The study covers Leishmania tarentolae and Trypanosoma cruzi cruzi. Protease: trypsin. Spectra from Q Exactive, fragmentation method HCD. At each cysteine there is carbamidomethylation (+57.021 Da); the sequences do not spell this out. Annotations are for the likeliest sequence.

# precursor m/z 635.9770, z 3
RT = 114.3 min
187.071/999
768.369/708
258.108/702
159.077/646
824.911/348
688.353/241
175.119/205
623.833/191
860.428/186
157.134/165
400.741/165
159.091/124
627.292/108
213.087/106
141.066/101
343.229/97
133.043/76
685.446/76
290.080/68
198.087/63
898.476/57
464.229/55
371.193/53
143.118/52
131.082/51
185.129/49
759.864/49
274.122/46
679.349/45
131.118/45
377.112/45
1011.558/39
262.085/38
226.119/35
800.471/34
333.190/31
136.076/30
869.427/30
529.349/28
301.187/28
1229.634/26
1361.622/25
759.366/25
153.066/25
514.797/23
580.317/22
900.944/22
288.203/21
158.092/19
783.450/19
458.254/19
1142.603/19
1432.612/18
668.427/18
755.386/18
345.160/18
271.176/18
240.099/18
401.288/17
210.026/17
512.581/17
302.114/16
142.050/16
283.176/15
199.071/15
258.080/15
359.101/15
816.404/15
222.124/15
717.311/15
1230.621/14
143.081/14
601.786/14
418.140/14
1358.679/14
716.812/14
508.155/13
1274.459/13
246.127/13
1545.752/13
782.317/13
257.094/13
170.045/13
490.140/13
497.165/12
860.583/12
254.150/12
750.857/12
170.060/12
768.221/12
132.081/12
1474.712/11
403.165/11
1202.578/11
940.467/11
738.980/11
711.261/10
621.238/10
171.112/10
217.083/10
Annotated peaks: 133.043: Imm-C(cam) | 143.081: int AA | 157.134: int AL-CO | 158.092: y1-NH3 | 159.077: a2 | 175.119: y1 | 185.129: int AL | 187.071: b2 | 199.071: int ES-H2O | 217.083: int ES | 240.099: b3-H2O | 246.127: int LC-CO | 258.108: b3 | 262.085: int CE-CO | 271.176: y2-NH3 | 274.122: int LC | 288.203: y2 | 290.080: int CE | 343.229: y5++ | 345.160: int ALC | 359.101: int CES-H2O | 371.193: b4 | 377.112: int CES | 400.741: y6++ | 401.288: y3 | 403.165: int LCE | 458.254: y7++ | 508.155: int CESM | 514.797: y8++ | 529.349: y4 | 580.317: y9++ | 623.833: y10++ | 679.349: y11-H2O++ | 685.446: y5 | 688.353: y11++ | 759.366: y12-H2O++ | 768.369: y12++ | 783.450: y6-NH3 | 800.471: y6 | 816.404: y13-NH3++ | 824.911: y13++ | 860.428: y14++ | 898.476: y7-NH3 | 1011.558: y8-NH3 | 1142.603: y9-NH3 | 1229.634: y10-NH3 | 1358.679: y11-NH3
First choice: DAALCESMLDDRQLLR
Conf.: 0.99
PTMs: only the fixed ones; Elemental formula: C77H132N24O28S2; Precursor error: +0.4 ppm; Protein: Uncharacterized protein (LtaPh_2706400, A0A640KK59); Species: Leishmania tarentolae; Observed mass: 1904.909 Da; Order not shown by the fragments: D1-A2